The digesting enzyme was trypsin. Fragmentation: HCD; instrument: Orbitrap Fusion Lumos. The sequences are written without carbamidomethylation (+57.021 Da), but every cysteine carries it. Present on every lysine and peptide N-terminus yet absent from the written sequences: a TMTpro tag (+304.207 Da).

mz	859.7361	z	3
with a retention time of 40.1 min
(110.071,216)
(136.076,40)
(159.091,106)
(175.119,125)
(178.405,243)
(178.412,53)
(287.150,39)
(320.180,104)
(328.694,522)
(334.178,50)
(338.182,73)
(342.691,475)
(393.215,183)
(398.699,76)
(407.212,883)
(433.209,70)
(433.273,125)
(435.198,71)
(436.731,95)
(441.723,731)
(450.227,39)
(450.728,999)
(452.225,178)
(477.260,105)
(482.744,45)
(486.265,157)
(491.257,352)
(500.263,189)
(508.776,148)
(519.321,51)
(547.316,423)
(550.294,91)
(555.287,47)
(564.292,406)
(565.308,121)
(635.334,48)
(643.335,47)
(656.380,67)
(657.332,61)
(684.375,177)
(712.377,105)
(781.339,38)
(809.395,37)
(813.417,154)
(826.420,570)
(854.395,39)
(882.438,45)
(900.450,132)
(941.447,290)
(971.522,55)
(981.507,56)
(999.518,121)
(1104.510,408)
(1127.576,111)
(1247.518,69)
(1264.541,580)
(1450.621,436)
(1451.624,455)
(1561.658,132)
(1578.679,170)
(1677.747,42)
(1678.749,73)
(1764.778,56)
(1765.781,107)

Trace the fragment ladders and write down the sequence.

Since the precursor at m/z 859.7361 has charge 3+, its neutral mass is 2576.186 Da.

y ions, from the C-terminus, starting at water plus a proton (19.018):
y1 175.119: +156.101 = R
y2 338.182: +163.063 = Y
y3 452.225: +114.043 = N
y4 565.308: +113.083 = L/I
y5 712.377: +147.069 = F
y6 826.420: +114.043 = N
y7 941.447: +115.027 = D
y8 1104.510: +163.063 = Y
y9 1264.541: +160.031 = C(+57.02)
y10 1450.621: +186.080 = W
y11 1578.679: +128.058 = Q
y12 1677.747: +99.068 = V
y13 1764.778: +87.031 = S
Whole peptide (MH+) minus the last y ion: 812.42 = an unassigned stretch

b series | from N-terminus | start H+ (1.007):
b1 433.273: +432.266 = Q with the terminal +304.21
b2 547.316: +114.043 = N
b3 684.375: +137.059 = H
b4 813.417: +129.042 = E
b5 900.450: +87.033 = S
b6 999.518: +99.068 = V
b7 1127.576: +128.058 = Q

Answer: the peptide is QNHESVQWCYDNFINYR, with calculated mass 2576.183 Da. The steps do not tell L from I, so the letters chosen there are not shown by the ladders.

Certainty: 99%
Interpreted peaks: 110.07 imm. H | 136.08 imm. Y | 159.09 imm. W | 175.12 y1 | 334.18 b3-17^2+ | 338.18 y2 | 342.69 b3^2+ | 398.70 b4-17^2+ | 407.21 b4^2+ | 433.27 b1 | 435.20 y3-17 | 441.72 b5-18^2+ | 450.73 b5^2+ | 452.23 y3 | 491.26 b6-18^2+ | 500.26 b6^2+ | 519.32 a2 | 547.32 b2 | 555.29 b7-18^2+ | 564.29 b7^2+ | 565.31 y4 | 656.38 a3 | 657.33 b8^2+ | 684.38 b3 | 712.38 y5 | 809.40 y6-17 | 813.42 b4 | 826.42 y6 | 882.44 b5-18 | 900.45 b5 | 941.45 y7 | 971.52 a6 | 981.51 b6-18 | 999.52 b6 | 1104.51 y8 | 1127.58 b7 | 1247.52 y9-17 | 1264.54 y9 | 1450.62 y10 | 1451.62 y10 isotope | 1561.66 y11-17 | 1578.68 y11 | 1677.75 y12 | 1678.75 y12 isotope | 1764.78 y13 | 1765.78 y13 isotope